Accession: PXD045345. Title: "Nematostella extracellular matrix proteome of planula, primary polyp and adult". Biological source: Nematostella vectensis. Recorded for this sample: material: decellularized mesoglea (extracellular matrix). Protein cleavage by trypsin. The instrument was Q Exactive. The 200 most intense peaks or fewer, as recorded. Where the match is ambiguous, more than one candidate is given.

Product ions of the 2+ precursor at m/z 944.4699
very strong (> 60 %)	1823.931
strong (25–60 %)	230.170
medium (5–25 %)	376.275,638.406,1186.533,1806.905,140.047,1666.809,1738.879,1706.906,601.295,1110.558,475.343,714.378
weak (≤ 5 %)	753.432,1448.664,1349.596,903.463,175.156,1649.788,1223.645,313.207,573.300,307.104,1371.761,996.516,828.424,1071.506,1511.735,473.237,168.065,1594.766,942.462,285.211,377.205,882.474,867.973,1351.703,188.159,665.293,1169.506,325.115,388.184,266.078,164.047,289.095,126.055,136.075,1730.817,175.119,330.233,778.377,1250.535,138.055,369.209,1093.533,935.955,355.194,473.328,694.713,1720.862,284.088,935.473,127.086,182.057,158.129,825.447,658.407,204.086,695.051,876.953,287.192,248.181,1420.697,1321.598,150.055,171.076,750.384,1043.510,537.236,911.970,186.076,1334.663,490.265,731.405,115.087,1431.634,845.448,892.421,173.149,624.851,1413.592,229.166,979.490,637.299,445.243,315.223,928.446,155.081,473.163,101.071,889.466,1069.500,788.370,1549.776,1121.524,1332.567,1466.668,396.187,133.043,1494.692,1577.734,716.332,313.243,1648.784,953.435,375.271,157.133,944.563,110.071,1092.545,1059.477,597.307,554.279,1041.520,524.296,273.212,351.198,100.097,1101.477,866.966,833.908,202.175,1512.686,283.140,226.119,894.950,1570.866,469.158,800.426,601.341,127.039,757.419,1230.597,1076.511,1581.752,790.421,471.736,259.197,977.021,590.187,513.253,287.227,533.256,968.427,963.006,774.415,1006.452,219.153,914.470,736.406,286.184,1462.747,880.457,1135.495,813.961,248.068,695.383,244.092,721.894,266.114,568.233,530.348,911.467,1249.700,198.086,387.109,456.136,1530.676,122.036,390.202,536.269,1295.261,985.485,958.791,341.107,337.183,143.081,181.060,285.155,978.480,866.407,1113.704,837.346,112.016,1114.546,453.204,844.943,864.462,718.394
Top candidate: (+229.16)-M(+15.99)C(+57.02)QINNEDYVK(+229.16) 99%
PTMs: a TMT 6/10/11-plex tag on the N-terminus, oxidation on M1, carbamidomethylation on C2 and a TMT 6/10/11-plex tag on K11
Chemical formula: C74[13C]8H132N18[15N]2O26S2
Bonds covered: 10 of 10
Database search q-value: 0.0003
From protein: Uncharacterized protein (NEMVEDRAFT_v1g239814, A7RPN4)
Taxon: Nematostella vectensis
Assignments: 376.275 is y1, 475.343 is y2, 638.406 is y3, 753.432 is y4, 882.474 is y5, 996.516 is y6, 1110.558 is y7, 1223.645 is y8, 1351.703 is y9, 1511.735 is y10, 377.205 is b1, 537.236 is b2, 665.293 is b3, 778.377 is b4, 892.421 is b5, 1135.495 is b7, 1250.535 is b8, 1413.592 is b9, 736.406 is y4-NH3, 864.462 is y5-H2O, 979.490 is y6-NH3, 1092.545 is y7-H2O, 1093.533 is y7-NH3, 473.237 is b2-CH4SO, 601.295 is b3-CH4SO, 714.378 is b4-CH4SO, 828.424 is b5-CH4SO, 942.462 is b6-CH4SO, 1071.506 is b7-CH4SO, 1186.533 is b8-CH4SO, 1349.596 is b9-CH4SO, 1448.664 is b10-CH4SO, 637.299 is a3, 750.384 is a4, 935.955 is precursor-NH3++, 473.163 is int. NNED, 101.071 is imm Q, 133.043 is imm C(cam), 136.075 is imm Y, 230.170 is intact tag